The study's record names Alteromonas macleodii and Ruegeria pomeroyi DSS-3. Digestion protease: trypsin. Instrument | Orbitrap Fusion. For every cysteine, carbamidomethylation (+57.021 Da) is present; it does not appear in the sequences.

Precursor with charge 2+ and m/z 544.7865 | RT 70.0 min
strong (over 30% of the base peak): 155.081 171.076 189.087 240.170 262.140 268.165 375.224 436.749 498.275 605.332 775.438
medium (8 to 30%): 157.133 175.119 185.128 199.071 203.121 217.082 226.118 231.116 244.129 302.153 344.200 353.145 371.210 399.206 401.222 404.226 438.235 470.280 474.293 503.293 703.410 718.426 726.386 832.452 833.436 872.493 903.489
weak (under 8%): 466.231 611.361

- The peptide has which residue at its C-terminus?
  The residue is lysine (K).

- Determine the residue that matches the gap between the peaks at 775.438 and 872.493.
  The gap amounts to 97.055; the matching residue is proline (P) at residue mass 97.053.

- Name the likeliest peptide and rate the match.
  ESPGIMVIDK (firm)

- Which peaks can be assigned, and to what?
  155.081 is int(PG), 189.087 is a2, 199.071 is b2-H2O, 203.121 is int(MV-CO), 217.082 is b2, 231.116 is int(MV), 244.129 is y2-H2O, 262.140 is y2, 268.165 is int(PGI), 302.153 is int(GIM), 344.200 is int(IMV), 353.145 is b4-H2O, 375.224 is y3, 399.206 is int(PGIM), 401.222 is int(GIMV), 436.749 is y8^2, 466.231 is b5-H2O, 474.293 is y4, 498.275 is int(PGIMV), 605.332 is y5, 611.361 is int(PGIMVI), 775.438 is y7, 872.493 is y8

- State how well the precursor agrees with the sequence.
  The calculated m/z equals 544.7864; accordingly, the error equals +0.1 ppm.

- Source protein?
  Aspartate-semialdehyde dehydrogenase (asd, Q5LM52, Ruegeria pomeroyi), residues 266 to 275.

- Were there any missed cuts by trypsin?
  The peptide contains none.

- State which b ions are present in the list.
  b2.